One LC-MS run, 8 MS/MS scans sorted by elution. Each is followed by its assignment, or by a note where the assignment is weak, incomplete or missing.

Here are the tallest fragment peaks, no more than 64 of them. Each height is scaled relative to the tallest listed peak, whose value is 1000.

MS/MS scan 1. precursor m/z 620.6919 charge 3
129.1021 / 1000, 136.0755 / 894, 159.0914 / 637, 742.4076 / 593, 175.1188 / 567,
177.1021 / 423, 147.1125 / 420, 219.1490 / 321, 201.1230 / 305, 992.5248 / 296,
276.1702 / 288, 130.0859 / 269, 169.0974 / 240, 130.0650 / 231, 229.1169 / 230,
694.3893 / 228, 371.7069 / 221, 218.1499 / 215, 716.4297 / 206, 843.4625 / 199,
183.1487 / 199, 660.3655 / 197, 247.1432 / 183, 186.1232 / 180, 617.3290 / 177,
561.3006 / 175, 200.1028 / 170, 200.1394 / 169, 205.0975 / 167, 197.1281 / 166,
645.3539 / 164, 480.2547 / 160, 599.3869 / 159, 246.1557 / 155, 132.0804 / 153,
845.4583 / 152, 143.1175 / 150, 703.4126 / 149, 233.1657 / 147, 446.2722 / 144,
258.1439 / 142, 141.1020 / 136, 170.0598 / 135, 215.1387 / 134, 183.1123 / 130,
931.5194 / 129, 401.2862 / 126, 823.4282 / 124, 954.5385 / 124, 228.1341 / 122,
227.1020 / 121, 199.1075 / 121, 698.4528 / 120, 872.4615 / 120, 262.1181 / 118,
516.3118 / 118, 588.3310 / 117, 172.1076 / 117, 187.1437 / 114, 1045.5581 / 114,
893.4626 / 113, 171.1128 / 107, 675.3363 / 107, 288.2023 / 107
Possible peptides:
  KGFLSGLLDNVKQELAK (confidence 0.99)
Interpreted peaks:
129.1021 / 1000 "y1-H2O+", 136.0755 / 894 "?", 159.0914 / 637 "?", 742.4076 / 593 "?", 175.1188 / 567 "?",
177.1021 / 423 "?", 147.1125 / 420 "y1+", 219.1490 / 321 "?", 201.1230 / 305 "y2-NH3+", 992.5248 / 296 "?",
276.1702 / 288 "?", 130.0859 / 269 "y1-NH3+", 169.0974 / 240 "b2-NH3+", 130.0650 / 231 "?", 229.1169 / 230 "?",
694.3893 / 228 "?", 371.7069 / 221 "?", 218.1499 / 215 "y2+", 716.4297 / 206 "y6+", 843.4625 / 199 "?",
183.1487 / 199 "?", 660.3655 / 197 "?", 247.1432 / 183 "?", 186.1232 / 180 "b2+", 617.3290 / 177 "?",
561.3006 / 175 "?", 200.1028 / 170 "?", 200.1394 / 169 "y2-H2O+", 205.0975 / 167 "?", 197.1281 / 166 "?",
645.3539 / 164 "?", 480.2547 / 160 "?", 599.3869 / 159 "?", 246.1557 / 155 "?", 132.0804 / 153 "?",
845.4583 / 152 "?", 143.1175 / 150 "?", 703.4126 / 149 "b7+", 233.1657 / 147 "?", 446.2722 / 144 "b4+",
258.1439 / 142 "?", 141.1020 / 136 "?", 170.0598 / 135 "?", 215.1387 / 134 "?", 183.1123 / 130 "?",
931.5194 / 129 "b9+", 401.2862 / 126 "?", 823.4282 / 124 "?", 954.5385 / 124 "?", 228.1341 / 122 "?",
227.1020 / 121 "?", 199.1075 / 121 "?", 698.4528 / 120 "?", 872.4615 / 120 "?", 262.1181 / 118 "?",
516.3118 / 118 "?", 588.3310 / 117 "y5+", 172.1076 / 117 "?", 187.1437 / 114 "?", 1045.5581 / 114 "b10+",
893.4626 / 113 "?", 171.1128 / 107 "?", 675.3363 / 107 "?", 288.2023 / 107 "?"

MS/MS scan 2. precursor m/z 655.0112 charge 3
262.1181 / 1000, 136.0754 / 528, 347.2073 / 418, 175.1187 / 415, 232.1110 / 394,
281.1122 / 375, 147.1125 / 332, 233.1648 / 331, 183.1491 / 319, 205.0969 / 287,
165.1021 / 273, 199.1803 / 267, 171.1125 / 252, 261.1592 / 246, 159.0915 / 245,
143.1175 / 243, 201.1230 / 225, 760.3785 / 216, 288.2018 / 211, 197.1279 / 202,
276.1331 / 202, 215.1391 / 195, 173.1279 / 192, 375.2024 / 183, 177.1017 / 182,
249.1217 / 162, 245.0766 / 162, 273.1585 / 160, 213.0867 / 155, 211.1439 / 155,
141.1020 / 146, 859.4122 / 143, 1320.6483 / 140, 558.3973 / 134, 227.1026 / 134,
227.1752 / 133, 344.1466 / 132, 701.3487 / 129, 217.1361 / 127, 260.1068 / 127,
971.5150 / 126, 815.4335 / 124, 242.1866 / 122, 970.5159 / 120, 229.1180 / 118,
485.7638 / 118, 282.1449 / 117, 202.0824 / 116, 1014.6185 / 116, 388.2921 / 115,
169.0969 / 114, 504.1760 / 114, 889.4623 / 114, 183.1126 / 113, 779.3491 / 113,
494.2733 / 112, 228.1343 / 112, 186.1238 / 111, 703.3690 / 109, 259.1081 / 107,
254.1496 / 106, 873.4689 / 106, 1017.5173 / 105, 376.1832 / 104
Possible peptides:
  C[Carbamidomethyl]VDEVAFQEEVVAVLKK (confidence 0.90)
Interpreted peaks:
262.1181 / 1000 "?", 136.0754 / 528 "?", 347.2073 / 418 "?", 175.1187 / 415 "?", 232.1110 / 394 "a2+",
281.1122 / 375 "?", 147.1125 / 332 "y1+", 233.1648 / 331 "?", 183.1491 / 319 "?", 205.0969 / 287 "?",
165.1021 / 273 "?", 199.1803 / 267 "?", 171.1125 / 252 "?", 261.1592 / 246 "?", 159.0915 / 245 "?",
143.1175 / 243 "?", 201.1230 / 225 "?", 760.3785 / 216 "?", 288.2018 / 211 "?", 197.1279 / 202 "?",
276.1331 / 202 "?", 215.1391 / 195 "?", 173.1279 / 192 "?", 375.2024 / 183 "?", 177.1017 / 182 "?",
249.1217 / 162 "?", 245.0766 / 162 "?", 273.1585 / 160 "?", 213.0867 / 155 "?", 211.1439 / 155 "?",
141.1020 / 146 "?", 859.4122 / 143 "?", 1320.6483 / 140 "?", 558.3973 / 134 "y5+", 227.1026 / 134 "?",
227.1752 / 133 "?", 344.1466 / 132 "?", 701.3487 / 129 "?", 217.1361 / 127 "?", 260.1068 / 127 "b2+",
971.5150 / 126 "?", 815.4335 / 124 "?", 242.1866 / 122 "?", 970.5159 / 120 "?", 229.1180 / 118 "?",
485.7638 / 118 "?", 282.1449 / 117 "?", 202.0824 / 116 "?", 1014.6185 / 116 "y9+", 388.2921 / 115 "y3+",
169.0969 / 114 "?", 504.1760 / 114 "b4+", 889.4623 / 114 "?", 183.1126 / 113 "?", 779.3491 / 113 "?",
494.2733 / 112 "?", 228.1343 / 112 "?", 186.1238 / 111 "?", 703.3690 / 109 "?", 259.1081 / 107 "?",
254.1496 / 106 "?", 873.4689 / 106 "?", 1017.5173 / 105 "?", 376.1832 / 104 "?"

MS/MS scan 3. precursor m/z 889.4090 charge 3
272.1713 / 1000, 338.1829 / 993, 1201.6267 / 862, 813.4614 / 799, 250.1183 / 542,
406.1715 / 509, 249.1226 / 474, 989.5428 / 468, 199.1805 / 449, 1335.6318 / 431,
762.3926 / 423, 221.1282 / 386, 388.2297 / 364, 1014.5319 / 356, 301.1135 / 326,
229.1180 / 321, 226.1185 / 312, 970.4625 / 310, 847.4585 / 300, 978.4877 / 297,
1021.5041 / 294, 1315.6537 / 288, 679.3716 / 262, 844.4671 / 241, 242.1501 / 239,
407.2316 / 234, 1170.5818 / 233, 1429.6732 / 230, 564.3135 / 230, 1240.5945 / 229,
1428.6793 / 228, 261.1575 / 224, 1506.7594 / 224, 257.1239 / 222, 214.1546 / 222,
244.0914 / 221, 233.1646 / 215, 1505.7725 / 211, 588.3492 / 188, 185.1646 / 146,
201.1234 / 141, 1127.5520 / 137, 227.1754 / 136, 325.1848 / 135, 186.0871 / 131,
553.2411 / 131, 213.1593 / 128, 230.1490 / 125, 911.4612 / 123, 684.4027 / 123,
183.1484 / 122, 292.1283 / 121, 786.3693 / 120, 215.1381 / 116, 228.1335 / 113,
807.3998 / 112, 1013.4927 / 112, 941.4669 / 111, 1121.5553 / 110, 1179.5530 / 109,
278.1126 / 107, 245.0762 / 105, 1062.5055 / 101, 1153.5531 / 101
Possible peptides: unidentified

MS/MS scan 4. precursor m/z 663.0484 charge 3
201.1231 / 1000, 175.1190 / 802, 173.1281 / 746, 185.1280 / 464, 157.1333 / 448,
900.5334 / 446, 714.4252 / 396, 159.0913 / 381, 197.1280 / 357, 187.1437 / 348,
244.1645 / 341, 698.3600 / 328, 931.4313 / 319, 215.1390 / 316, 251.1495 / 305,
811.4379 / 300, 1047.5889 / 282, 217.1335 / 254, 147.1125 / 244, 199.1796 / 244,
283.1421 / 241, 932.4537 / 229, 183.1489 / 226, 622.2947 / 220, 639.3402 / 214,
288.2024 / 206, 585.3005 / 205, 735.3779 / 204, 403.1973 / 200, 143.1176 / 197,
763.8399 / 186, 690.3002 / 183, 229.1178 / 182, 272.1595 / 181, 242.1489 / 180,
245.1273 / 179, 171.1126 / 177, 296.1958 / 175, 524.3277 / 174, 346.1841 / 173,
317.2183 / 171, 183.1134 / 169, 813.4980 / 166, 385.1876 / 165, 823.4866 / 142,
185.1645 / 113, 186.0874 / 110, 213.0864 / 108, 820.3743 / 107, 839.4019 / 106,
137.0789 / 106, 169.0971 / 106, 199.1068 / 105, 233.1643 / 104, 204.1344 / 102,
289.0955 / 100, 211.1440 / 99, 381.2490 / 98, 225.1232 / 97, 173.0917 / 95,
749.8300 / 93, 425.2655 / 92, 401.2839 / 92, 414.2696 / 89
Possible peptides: unidentified

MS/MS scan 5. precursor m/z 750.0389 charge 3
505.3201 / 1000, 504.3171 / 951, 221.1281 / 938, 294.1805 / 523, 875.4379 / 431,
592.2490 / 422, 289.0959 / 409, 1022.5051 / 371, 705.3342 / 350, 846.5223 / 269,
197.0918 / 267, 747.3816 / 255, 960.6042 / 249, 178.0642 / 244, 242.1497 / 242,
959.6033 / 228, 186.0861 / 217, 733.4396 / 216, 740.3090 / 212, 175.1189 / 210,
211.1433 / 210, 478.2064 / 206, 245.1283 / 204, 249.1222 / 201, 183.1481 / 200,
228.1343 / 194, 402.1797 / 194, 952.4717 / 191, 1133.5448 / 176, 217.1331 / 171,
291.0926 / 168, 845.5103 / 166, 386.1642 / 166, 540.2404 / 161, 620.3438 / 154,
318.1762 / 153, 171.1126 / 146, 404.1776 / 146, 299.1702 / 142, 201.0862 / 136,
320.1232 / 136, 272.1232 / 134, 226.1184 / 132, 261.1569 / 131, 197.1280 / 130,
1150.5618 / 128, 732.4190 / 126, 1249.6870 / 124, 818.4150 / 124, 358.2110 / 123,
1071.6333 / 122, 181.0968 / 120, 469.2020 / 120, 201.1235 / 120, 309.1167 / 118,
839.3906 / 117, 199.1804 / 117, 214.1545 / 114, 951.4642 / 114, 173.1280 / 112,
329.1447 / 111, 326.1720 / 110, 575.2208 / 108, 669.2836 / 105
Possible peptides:
  [Acetyl]-TANGTAEAVQIQFGLINC[Carbamidomethyl]GNK (confidence 0.99)
Interpreted peaks:
505.3201 / 1000 "?", 504.3171 / 951 "?", 221.1281 / 938 "?", 294.1805 / 523 "?", 875.4379 / 431 "y8+",
592.2490 / 422 "y5+", 289.0959 / 409 "?", 1022.5051 / 371 "y9+", 705.3342 / 350 "y6+", 846.5223 / 269 "?",
197.0918 / 267 "b2-H2O+", 747.3816 / 255 "?", 960.6042 / 249 "?", 178.0642 / 244 "?", 242.1497 / 242 "?",
959.6033 / 228 "?", 186.0861 / 217 "?", 733.4396 / 216 "?", 740.3090 / 212 "?", 175.1189 / 210 "?",
211.1433 / 210 "?", 478.2064 / 206 "y4+", 245.1283 / 204 "?", 249.1222 / 201 "?", 183.1481 / 200 "?",
228.1343 / 194 "?", 402.1797 / 194 "?", 952.4717 / 191 "?", 1133.5448 / 176 "y10-NH3+", 217.1331 / 171 "?",
291.0926 / 168 "?", 845.5103 / 166 "?", 386.1642 / 166 "b4+", 540.2404 / 161 "b6-H2O+", 620.3438 / 154 "?",
318.1762 / 153 "y3+", 171.1126 / 146 "?", 404.1776 / 146 "?", 299.1702 / 142 "int AVQ", 201.0862 / 136 "?",
320.1232 / 136 "?", 272.1232 / 134 "int AEA", 226.1184 / 132 "?", 261.1569 / 131 "y2+", 197.1280 / 130 "?",
1150.5618 / 128 "y10+", 732.4190 / 126 "?", 1249.6870 / 124 "?", 818.4150 / 124 "y7+", 358.2110 / 123 "?",
1071.6333 / 122 "?", 181.0968 / 120 "?", 469.2020 / 120 "b5-H2O+", 201.1235 / 120 "?", 309.1167 / 118 "?",
839.3906 / 117 "b9-H2O+", 199.1804 / 117 "?", 214.1545 / 114 "?", 951.4642 / 114 "?", 173.1280 / 112 "?",
329.1447 / 111 "b3+", 326.1720 / 110 "?", 575.2208 / 108 "y5-NH3+", 669.2836 / 105 "b7-H2O+"

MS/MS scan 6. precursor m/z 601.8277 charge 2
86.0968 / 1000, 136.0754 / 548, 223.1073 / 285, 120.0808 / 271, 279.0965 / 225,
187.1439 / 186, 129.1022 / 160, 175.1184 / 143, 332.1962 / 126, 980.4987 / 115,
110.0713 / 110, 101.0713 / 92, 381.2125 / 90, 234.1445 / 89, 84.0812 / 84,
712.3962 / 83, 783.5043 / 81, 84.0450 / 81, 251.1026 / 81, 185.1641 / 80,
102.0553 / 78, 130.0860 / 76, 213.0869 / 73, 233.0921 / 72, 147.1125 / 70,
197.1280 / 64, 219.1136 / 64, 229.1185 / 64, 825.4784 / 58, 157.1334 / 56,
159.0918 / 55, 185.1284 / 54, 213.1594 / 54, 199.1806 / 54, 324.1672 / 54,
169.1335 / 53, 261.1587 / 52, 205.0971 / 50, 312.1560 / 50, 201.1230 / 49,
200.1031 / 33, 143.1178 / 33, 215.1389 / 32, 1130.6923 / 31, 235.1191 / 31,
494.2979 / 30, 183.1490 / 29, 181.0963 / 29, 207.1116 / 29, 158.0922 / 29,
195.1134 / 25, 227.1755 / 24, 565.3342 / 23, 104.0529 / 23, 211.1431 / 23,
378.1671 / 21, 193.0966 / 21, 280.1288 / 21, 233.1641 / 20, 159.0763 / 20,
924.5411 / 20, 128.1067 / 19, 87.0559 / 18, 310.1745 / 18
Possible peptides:
  YDVLFALFSK (confidence 0.99)
Interpreted peaks:
86.0968 / 1000 "immonium L/I", 136.0754 / 548 "immonium Y", 223.1073 / 285 "?", 120.0808 / 271 "immonium F", 279.0965 / 225 "b2+",
187.1439 / 186 "?", 129.1022 / 160 "y1-H2O+", 175.1184 / 143 "?", 332.1962 / 126 "int LFA", 980.4987 / 115 "?",
110.0713 / 110 "?", 101.0713 / 92 "?", 381.2125 / 90 "y3+", 234.1445 / 89 "y2+", 84.0812 / 84 "immonium K-NH3",
712.3962 / 83 "y6+", 783.5043 / 81 "?", 84.0450 / 81 "?", 251.1026 / 81 "a2+", 185.1641 / 80 "int VL-CO",
102.0553 / 78 "?", 130.0860 / 76 "y1-NH3+", 213.0869 / 73 "?", 233.0921 / 72 "?", 147.1125 / 70 "y1+",
197.1280 / 64 "?", 219.1136 / 64 "int FA", 229.1185 / 64 "?", 825.4784 / 58 "y7+", 157.1334 / 56 "int AL-CO",
159.0918 / 55 "?", 185.1284 / 54 "int AL", 213.1594 / 54 "int VL", 199.1806 / 54 "?", 324.1672 / 54 "?",
169.1335 / 53 "?", 261.1587 / 52 "int LF", 205.0971 / 50 "?", 312.1560 / 50 "?", 201.1230 / 49 "?",
200.1031 / 33 "?", 143.1178 / 33 "?", 215.1389 / 32 "?", 1130.6923 / 31 "?", 235.1191 / 31 "?",
494.2979 / 30 "y4+", 183.1490 / 29 "?", 181.0963 / 29 "?", 207.1116 / 29 "?", 158.0922 / 29 "?",
195.1134 / 25 "?", 227.1755 / 24 "?", 565.3342 / 23 "y5+", 104.0529 / 23 "?", 211.1431 / 23 "?",
378.1671 / 21 "b3+", 193.0966 / 21 "?", 280.1288 / 21 "?", 233.1641 / 20 "int LF-CO", 159.0763 / 20 "?",
924.5411 / 20 "y8+", 128.1067 / 19 "?", 87.0559 / 18 "?", 310.1745 / 18 "?"

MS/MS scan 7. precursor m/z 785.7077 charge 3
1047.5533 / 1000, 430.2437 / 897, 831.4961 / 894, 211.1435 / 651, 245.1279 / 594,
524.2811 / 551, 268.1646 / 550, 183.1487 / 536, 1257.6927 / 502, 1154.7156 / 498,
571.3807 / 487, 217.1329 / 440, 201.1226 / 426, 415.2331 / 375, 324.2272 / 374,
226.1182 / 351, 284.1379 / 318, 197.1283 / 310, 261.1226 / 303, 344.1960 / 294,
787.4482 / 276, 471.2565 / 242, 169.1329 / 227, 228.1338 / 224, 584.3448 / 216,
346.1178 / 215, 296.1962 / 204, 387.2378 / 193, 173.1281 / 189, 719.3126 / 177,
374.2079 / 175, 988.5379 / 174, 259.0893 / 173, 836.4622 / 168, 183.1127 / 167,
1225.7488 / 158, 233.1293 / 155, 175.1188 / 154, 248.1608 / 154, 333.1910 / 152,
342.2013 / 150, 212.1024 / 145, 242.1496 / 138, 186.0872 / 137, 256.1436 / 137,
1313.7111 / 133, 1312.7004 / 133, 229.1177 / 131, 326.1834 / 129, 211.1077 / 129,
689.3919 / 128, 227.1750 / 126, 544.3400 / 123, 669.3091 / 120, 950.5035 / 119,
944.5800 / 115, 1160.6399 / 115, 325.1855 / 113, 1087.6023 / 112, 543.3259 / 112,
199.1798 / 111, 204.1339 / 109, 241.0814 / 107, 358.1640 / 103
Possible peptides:
  ANC[Carbamidomethyl]PYIVQFGSTDDPFLPWK (confidence 0.90)
Interpreted peaks:
1047.5533 / 1000 "?", 430.2437 / 897 "y3+", 831.4961 / 894 "?", 211.1435 / 651 "?", 245.1279 / 594 "?",
524.2811 / 551 "?", 268.1646 / 550 "?", 183.1487 / 536 "?", 1257.6927 / 502 "?", 1154.7156 / 498 "?",
571.3807 / 487 "?", 217.1329 / 440 "?", 201.1226 / 426 "?", 415.2331 / 375 "?", 324.2272 / 374 "?",
226.1182 / 351 "?", 284.1379 / 318 "?", 197.1283 / 310 "?", 261.1226 / 303 "?", 344.1960 / 294 "?",
787.4482 / 276 "y6+", 471.2565 / 242 "?", 169.1329 / 227 "?", 228.1338 / 224 "?", 584.3448 / 216 "?",
346.1178 / 215 "b3+", 296.1962 / 204 "?", 387.2378 / 193 "?", 173.1281 / 189 "?", 719.3126 / 177 "b6+",
374.2079 / 175 "?", 988.5379 / 174 "?", 259.0893 / 173 "?", 836.4622 / 168 "?", 183.1127 / 167 "?",
1225.7488 / 158 "?", 233.1293 / 155 "?", 175.1188 / 154 "?", 248.1608 / 154 "?", 333.1910 / 152 "y2+",
342.2013 / 150 "?", 212.1024 / 145 "?", 242.1496 / 138 "?", 186.0872 / 137 "b2+", 256.1436 / 137 "?",
1313.7111 / 133 "?", 1312.7004 / 133 "?", 229.1177 / 131 "?", 326.1834 / 129 "?", 211.1077 / 129 "?",
689.3919 / 128 "?", 227.1750 / 126 "?", 544.3400 / 123 "?", 669.3091 / 120 "?", 950.5035 / 119 "?",
944.5800 / 115 "?", 1160.6399 / 115 "?", 325.1855 / 113 "?", 1087.6023 / 112 "?", 543.3259 / 112 "y4+",
199.1798 / 111 "?", 204.1339 / 109 "?", 241.0814 / 107 "?", 358.1640 / 103 "?"

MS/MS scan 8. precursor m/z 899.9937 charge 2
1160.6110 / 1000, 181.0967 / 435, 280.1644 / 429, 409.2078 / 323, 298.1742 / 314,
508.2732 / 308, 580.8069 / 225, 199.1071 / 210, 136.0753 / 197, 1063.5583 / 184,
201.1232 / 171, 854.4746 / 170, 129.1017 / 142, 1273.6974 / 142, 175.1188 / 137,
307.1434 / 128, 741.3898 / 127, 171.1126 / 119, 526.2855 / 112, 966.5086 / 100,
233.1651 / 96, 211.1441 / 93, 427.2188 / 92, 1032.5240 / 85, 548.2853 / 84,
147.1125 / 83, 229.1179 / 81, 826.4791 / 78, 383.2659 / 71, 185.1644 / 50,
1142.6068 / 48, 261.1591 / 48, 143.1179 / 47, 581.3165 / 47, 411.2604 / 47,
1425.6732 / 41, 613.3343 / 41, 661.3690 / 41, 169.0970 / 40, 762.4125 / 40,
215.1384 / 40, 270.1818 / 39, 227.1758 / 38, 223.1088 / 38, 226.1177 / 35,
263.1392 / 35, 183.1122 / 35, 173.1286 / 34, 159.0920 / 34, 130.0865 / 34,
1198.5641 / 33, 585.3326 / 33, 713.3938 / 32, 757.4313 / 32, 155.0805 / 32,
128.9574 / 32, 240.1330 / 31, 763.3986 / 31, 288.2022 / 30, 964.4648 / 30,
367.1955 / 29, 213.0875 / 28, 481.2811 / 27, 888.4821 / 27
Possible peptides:
  DLPTVLPPGFTIGAIC[Carbamidomethyl]K (confidence 0.99)
Interpreted peaks:
1160.6110 / 1000 "y11+", 181.0967 / 435 "int PT-H2O", 280.1644 / 429 "?", 409.2078 / 323 "b4-H2O+", 298.1742 / 314 "a3+",
508.2732 / 308 "b5-H2O+", 580.8069 / 225 "y11++", 199.1071 / 210 "int PT", 136.0753 / 197 "?", 1063.5583 / 184 "y10+",
201.1232 / 171 "a2+", 854.4746 / 170 "?", 129.1017 / 142 "y1-H2O+", 1273.6974 / 142 "y12+", 175.1188 / 137 "?",
307.1434 / 128 "y2+", 741.3898 / 127 "?", 171.1126 / 119 "int IG", 526.2855 / 112 "b5+", 966.5086 / 100 "y9+",
233.1651 / 96 "?", 211.1441 / 93 "int LP", 427.2188 / 92 "b4+", 1032.5240 / 85 "?", 548.2853 / 84 "y5+",
147.1125 / 83 "y1+", 229.1179 / 81 "b2+", 826.4791 / 78 "?", 383.2659 / 71 "?", 185.1644 / 50 "?",
1142.6068 / 48 "y11-H2O+", 261.1591 / 48 "?", 143.1179 / 47 "int IG-CO", 581.3165 / 47 "?", 411.2604 / 47 "int LPTV",
1425.6732 / 41 "?", 613.3343 / 41 "int PPGFTI", 661.3690 / 41 "y6+", 169.0970 / 40 "?", 762.4125 / 40 "y7+",
215.1384 / 40 "int TI", 270.1818 / 39 "?", 227.1758 / 38 "?", 223.1088 / 38 "?", 226.1177 / 35 "?",
263.1392 / 35 "?", 183.1122 / 35 "?", 173.1286 / 34 "?", 159.0920 / 34 "?", 130.0865 / 34 "y1-NH3+",
1198.5641 / 33 "?", 585.3326 / 33 "?", 713.3938 / 32 "?", 757.4313 / 32 "?", 155.0805 / 32 "int PG",
128.9574 / 32 "?", 240.1330 / 31 "?", 763.3986 / 31 "?", 288.2022 / 30 "?", 964.4648 / 30 "?",
367.1955 / 29 "?", 213.0875 / 28 "?", 481.2811 / 27 "?", 888.4821 / 27 "?"

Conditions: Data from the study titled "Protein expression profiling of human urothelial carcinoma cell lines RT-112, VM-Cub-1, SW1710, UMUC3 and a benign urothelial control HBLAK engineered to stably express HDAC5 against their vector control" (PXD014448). Taxon: Homo sapiens. Sample details: strain: UM-UC-3; material: cultured cells; genotype: empty vector control; health: urothelial carcinoma; medium: DMEM GlutaMAX with 10% fetal calf serum. The proteins underwent trypsin digestion. The peptide ions were fragmented by HCD; the mass spectrometer was Q Exactive.